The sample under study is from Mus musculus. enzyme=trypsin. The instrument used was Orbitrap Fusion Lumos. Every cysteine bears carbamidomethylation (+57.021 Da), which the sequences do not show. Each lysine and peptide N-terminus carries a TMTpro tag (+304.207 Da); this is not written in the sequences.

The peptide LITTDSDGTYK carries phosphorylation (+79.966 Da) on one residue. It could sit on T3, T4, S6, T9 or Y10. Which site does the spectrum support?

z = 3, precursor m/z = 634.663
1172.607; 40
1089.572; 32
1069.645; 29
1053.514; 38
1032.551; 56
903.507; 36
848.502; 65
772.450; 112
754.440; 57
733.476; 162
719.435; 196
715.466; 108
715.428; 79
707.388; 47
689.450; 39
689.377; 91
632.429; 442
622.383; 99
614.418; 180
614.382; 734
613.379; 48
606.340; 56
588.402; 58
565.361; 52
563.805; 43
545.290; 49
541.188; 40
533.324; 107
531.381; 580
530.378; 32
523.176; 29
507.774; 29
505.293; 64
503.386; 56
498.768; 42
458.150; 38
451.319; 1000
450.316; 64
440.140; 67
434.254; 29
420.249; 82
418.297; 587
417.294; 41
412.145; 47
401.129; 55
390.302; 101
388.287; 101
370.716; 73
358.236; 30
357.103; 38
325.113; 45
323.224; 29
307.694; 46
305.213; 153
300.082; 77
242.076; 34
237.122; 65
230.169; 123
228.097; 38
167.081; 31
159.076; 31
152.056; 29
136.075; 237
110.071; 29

Take b4 at 733.476 and b5 at 848.502: this evidence fits S6 and not T4. Agreement with b3 at 632.429, b4 at 733.476 and b5 at 848.502 is found for S6 but not for T3. The modification must be on S6, not on T9, to fit y3 at 715.428 and y4 at 772.450. The modification is located at S6, i.e. LITTDS(ph)DGTYK.

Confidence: high
Annotated peaks: 136.075 -> imm Y, 159.076 -> GT internal, 305.213 -> cleaved tag, 307.694 -> y2^2+, 390.302 -> a1, 418.297 -> b1, 451.319 -> y1, 503.386 -> a2, 531.381 -> b2, 614.382 -> y2, 614.418 -> b3-18, 632.429 -> b3, 715.428 -> y3, 715.466 -> b4-18, 733.476 -> b4, 754.440 -> y4-18, 772.450 -> y4, 848.502 -> b5, 1032.551 -> b7-98, 1089.572 -> b8-98